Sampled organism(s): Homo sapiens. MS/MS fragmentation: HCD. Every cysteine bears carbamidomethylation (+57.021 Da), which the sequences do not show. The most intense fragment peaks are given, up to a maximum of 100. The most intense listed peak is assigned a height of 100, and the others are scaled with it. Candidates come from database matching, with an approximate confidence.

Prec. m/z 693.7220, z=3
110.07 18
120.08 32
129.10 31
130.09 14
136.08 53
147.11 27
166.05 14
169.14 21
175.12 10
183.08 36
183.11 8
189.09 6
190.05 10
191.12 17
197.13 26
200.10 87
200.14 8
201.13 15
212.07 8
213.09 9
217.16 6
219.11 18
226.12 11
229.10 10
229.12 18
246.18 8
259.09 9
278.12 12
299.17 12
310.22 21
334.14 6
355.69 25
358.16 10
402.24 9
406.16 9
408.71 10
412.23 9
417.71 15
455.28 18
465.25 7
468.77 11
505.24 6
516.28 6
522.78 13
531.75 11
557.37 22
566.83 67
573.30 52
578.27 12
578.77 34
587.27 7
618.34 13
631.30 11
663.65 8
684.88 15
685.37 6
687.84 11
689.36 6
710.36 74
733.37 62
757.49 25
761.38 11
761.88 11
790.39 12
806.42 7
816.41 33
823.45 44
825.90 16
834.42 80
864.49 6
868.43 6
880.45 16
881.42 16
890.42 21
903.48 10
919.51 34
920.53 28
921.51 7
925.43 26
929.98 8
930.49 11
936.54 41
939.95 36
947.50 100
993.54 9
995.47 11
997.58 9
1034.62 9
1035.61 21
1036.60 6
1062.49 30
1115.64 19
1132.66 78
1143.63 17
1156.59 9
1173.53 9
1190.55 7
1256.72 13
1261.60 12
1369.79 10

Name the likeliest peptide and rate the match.
RNLAYDTLPVLIHGNGPTK
Chance of being right: 99%
Also possible: none in contention

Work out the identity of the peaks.
947.50 (b(8)) | 834.42 (b(7)) | 1132.66 (y(11)) | 710.36 (y(7)) | 566.83 (y(11)^2) | 733.37 (b(6)) | 136.08 (imm(Y)) | 573.30 (y(6)) | 823.45 (y(8)) | 936.54 (y(9)) | 919.51 (y(9)-NH3) | 816.41 (b(7)-H2O) | 129.10 (y(1)-H2O) | 147.11 (y(1)) | 197.13 (int(PV)) | 355.69 (y(7)^2) | 169.14 (int(PV-CO)) | 310.22 (int(LPV)) | 1035.61 (y(10)) | 455.28 (b(4)) | 110.07 (imm(H)) | 1143.63 (b(10)) | 417.71 (b(7)^2) | 130.09 (y(1)-NH3) | 1256.72 (b(11)) | 522.78 (b(9)^2) | 618.34 (b(5)) | 299.17 (int(NLA)) | 468.77 (y(9)^2) | 229.10 (int(GNG)) | 408.71 (b(7)-H2O^2) | 1369.79 (b(12)) | 402.24 (y(4)) | 412.23 (y(8)^2) | 465.25 (b(8)-H2O^2) | 806.42 (y(8)-NH3) | 516.28 (y(5))

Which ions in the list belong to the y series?
y1, y4, y5, y6, y7, y8, y9, y10 and y11.

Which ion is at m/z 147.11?
Assignment for m/z 147.11: y(1), i.e. the last residue (K), charge 1+.

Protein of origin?
Procollagen-lysine,2-oxoglutarate 5-dioxygenase 1 (PLOD1, Q02809), residues 229 to 247.